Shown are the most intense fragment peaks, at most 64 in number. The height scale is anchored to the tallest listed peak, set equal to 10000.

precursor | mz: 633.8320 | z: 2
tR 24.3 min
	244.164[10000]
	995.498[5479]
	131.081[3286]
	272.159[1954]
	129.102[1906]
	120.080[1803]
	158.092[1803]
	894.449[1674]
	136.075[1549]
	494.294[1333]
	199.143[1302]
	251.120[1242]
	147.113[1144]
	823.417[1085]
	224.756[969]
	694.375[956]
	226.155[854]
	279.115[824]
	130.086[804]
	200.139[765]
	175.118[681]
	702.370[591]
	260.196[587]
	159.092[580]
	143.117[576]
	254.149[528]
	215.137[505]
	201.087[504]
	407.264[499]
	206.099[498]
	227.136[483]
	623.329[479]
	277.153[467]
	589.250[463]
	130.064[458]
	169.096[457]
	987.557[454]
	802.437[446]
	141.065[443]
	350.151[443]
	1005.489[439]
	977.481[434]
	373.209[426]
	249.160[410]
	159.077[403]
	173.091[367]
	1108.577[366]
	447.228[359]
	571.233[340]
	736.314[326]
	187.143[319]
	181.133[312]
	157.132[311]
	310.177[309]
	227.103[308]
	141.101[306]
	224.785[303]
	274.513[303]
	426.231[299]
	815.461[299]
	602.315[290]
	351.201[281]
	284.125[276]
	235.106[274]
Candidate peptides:
1) (+57.02)-TLTAEAESFLK | 0.75
Observed mass: 1265.649 Da
Interpreted peaks: y1+ 147.11, y2+ 260.20, y3+ 407.26, y4+ 494.29, y5+ 623.33, y6+ 694.38, y7+ 823.42, y8+ 894.45, y9+ 995.50, y10+ 1108.58, b1+ 159.08, b2+ 272.16, b3+ 373.21, y1-H2O+ 129.10, y1-NH3+ 130.09, y9-H2O+ 977.48, b2-H2O+ 254.15, b4-H2O+ 426.23, a1+ 131.08, a2+ 244.16, int. TA 173.09, int. LT-CO 187.14, int. AE 201.09, int. LT 215.14, int. SF 235.11, F immonium 120.08

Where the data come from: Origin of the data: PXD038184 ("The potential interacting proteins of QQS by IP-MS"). Biological source: Arabidopsis thaliana. The protease used was trypsin. Spectra were recorded on LTQ using HCD fragmentation.